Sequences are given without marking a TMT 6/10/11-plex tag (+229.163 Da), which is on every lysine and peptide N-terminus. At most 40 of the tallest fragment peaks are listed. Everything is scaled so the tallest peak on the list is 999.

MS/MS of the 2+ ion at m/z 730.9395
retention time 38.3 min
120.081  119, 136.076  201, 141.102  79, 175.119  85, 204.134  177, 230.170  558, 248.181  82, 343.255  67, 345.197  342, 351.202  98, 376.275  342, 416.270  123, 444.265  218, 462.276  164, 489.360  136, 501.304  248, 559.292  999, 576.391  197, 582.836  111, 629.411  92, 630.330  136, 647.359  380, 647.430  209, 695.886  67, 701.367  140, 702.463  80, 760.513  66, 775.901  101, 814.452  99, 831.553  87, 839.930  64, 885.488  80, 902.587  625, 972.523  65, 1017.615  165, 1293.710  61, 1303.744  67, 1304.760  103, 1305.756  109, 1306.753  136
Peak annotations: 376.275 = y1, 489.360 = y2, 576.391 = y3, 647.430 = y4, 760.513 = y5, 831.553 = y6, 902.587 = y7, 1017.615 = y8, 345.197 = b1, 444.265 = b2, 559.292 = b3, 630.330 = b4, 701.367 = b5, 814.452 = b6, 885.488 = b7, 972.523 = b8, 416.270 = a2, 230.170 = cleaved tag
Shortlist:
1. DVN[Deamidated]AAIASIK	0.99
PTMs: deamidation on N3
Formula: C59[13C]8H115N13[15N]2O20
Calculated monoisotopic mass: 1459.8652 Da
Precursor mass error: -0.5 ppm
Intensity explained: 63%
Cleavages seen: 9 of 9

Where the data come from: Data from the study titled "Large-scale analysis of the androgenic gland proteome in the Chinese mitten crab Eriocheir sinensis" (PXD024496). The sample derives from Eriocheir sinensis. The sample: material: androgenic gland. The proteins underwent trypsin digestion. MS/MS on Q Exactive HF, fragmentation by HCD.